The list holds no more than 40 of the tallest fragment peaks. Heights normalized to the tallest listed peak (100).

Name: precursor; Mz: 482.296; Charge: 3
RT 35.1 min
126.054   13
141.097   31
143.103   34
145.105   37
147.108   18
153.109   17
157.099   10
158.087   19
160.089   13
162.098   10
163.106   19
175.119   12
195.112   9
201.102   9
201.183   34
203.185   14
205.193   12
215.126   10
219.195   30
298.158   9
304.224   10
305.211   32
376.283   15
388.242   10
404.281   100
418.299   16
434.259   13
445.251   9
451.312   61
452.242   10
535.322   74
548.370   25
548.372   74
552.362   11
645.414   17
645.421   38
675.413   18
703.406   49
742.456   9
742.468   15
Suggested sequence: [+304.2054]-VMPAPPPK[+304.2054] (0.99)
Intensity explained: 44%
Bond coverage: 6 of 7
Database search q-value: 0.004
Source protein: Eukaryotic translation initiation factor 4B (EIF4B, P23588)
Protein's organism: Homo sapiens
Precursor neutral mass: 1443.866 Da
Stretches of unproven order: P3-A4
Annotated peaks: 305.211 whole tag, 376.283 a1, 404.281 b1, 451.312 y1, 535.322 b2, 548.370 y2, 645.421 y3, 675.413 a4, 703.406 b4, 742.468 y4

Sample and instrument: The sample material stems from Homo sapiens. Conditions of this sample: strain: Calu-3; material: cells. Proteins were proteolysed with trypsin. Note that the instrument was TripleTOF 5600.